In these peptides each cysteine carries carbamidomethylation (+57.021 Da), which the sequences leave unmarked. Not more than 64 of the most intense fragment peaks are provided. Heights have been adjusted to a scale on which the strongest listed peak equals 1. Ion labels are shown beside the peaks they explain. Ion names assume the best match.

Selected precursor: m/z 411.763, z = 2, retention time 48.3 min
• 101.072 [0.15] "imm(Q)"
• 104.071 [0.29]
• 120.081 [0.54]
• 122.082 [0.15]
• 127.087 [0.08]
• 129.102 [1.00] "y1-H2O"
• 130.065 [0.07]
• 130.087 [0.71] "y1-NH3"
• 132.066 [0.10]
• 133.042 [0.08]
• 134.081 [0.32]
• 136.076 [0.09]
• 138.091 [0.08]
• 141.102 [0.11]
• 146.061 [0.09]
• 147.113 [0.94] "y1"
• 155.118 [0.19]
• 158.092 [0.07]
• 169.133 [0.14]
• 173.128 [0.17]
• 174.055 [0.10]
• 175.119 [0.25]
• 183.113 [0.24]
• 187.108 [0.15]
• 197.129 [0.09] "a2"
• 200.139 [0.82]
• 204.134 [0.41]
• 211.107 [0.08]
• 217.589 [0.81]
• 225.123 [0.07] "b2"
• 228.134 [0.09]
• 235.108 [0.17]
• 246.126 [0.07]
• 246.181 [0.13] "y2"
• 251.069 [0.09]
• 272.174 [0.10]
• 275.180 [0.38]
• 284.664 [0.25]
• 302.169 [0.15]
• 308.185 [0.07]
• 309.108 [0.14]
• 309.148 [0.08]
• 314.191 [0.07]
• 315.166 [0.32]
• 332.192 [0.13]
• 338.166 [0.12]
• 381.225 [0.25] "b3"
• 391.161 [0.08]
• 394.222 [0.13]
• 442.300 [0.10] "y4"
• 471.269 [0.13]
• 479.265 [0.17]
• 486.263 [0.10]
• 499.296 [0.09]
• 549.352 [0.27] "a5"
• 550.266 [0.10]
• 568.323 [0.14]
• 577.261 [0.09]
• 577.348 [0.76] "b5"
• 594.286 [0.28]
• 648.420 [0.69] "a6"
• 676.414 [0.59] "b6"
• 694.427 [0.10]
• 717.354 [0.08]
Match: (pyro)-QLRPVVK [fairly confident, 85%]
Mods: cyclisation to pyroglutamate on the N-terminus
Theoretical neutral mass: 821.5123 Da
Share of listed intensity explained: 39%
Protein match: 3'-5' exoribonuclease HELZ2 (HELZ2, Q9BYK8)
Protein's organism: Homo sapiens
Measured neutral mass: 821.511 Da

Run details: Source species: Homo sapiens. Protein digestion was performed with trypsin. Fragmentation was carried out by HCD, with Q Exactive HF as the instrument.